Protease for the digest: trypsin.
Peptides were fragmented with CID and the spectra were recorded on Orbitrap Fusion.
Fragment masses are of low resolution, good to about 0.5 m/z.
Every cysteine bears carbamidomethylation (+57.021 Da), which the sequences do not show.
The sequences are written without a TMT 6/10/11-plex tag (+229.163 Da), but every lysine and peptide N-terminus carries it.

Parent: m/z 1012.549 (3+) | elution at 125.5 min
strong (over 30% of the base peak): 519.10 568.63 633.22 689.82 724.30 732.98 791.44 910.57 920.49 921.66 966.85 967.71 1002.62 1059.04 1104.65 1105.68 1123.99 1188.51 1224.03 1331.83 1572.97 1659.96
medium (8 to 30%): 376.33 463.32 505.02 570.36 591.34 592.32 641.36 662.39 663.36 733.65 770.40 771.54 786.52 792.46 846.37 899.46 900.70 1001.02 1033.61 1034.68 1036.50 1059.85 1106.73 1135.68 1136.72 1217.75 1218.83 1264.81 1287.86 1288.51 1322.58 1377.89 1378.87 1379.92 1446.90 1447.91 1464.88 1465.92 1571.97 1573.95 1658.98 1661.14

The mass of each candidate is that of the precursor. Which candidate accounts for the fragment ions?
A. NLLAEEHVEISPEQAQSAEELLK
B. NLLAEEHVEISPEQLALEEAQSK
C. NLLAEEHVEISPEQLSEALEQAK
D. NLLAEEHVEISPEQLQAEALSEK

B = NLLAEEHVEISPEQLALEEAQSK. Tally of matched b and y ions: 21 for A, 30 for B, 23 for C and 25 for D.

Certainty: 0.99
Assignments:
y1 376.33
y2 463.32
b7²⁺ 519.10
b8²⁺ 568.63
b3 570.36
y3 591.34
y3 iso1 592.32
b4 641.36
y4 662.39
y4 iso1 663.36
b11²⁺ 732.98
b5 770.40
b5 iso1 771.54
y12²⁺ 786.52
y5 791.44
y5 iso1 792.46
b13²⁺ 846.37
b6 899.46
y6 920.49
b15²⁺ 966.85
y16²⁺ 1001.02
y7 1033.61
y7 iso1 1034.68
b7 1036.50
b17²⁺ 1059.04
y8 1104.65
b8 1135.68
y9 1217.75
b9 1264.81
b10 1377.89
b11 1464.88
y12 1571.97
y13 1658.98